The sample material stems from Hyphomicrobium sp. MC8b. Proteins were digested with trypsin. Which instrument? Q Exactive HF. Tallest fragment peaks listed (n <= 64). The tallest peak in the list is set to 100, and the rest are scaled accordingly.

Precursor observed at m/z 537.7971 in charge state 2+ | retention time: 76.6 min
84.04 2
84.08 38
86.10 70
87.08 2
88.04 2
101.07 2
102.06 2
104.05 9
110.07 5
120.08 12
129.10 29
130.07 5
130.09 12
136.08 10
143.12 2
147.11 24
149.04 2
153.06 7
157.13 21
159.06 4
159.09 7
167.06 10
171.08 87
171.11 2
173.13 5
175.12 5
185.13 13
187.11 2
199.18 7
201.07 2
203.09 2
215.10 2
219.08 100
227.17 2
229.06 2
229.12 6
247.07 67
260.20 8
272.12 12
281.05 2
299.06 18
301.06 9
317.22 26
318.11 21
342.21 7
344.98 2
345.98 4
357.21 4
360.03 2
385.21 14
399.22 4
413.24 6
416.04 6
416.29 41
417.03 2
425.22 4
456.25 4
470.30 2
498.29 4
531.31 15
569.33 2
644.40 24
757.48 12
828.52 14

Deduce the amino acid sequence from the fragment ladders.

The neutral mass calculated from the precursor m/z 537.7971 and charge 2+ is 1073.580 Da.

Reading the y ions from the C-terminus, with water plus a proton (19.018) as the start:
y1 147.11: +128.09 = K
y2 260.20: +113.09 = L/I
y3 317.22: +57.02 = G
y4 416.29: +99.07 = V
y5 531.31: +115.02 = D
y6 644.40: +113.09 = L/I
y7 757.48: +113.08 = L/I
y8 828.52: +71.04 = A
Last y ion to whole peptide (MH+): 246.07 = tentatively D + M, order unknown

b-ion ladder, read starting at the N-terminus, from a single proton (1.007):
b2 247.07: +246.06 = tentatively D + M, order unknown
b3 318.11: +71.04 = A

Combined: [246.06]ALLDVGLK. These steps give only the mass of each gap. I and L are not distinguished.

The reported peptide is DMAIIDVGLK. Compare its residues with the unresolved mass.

DM accounts for the 246.06 gap (calc. 246.067).
Peptide mass: 1073.579 Da (calculated).

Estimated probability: 0.99
Fragment assignments:
imm(K-NH3): 84.08
imm(L/I): 86.10
a1: 88.04
imm(M): 104.05
y1-H2O: 129.10
y1-NH3: 130.09
int GL-CO: 143.12
y1: 147.11
int AI-CO: 157.13
int GL: 171.11
int AI: 185.13
int DV-CO: 187.11
int II-CO: 199.18
int MA: 203.09
int DV: 215.10
a2: 219.08
int II: 227.17
b2-H2O: 229.06
int ID: 229.12
b2: 247.07
y2: 260.20
int DVG: 272.12
y3: 317.22
b3: 318.11
int IDVG: 385.21
int AIID: 413.24
y4: 416.29
y5: 531.31
y6: 644.40
y7: 757.48
y8: 828.52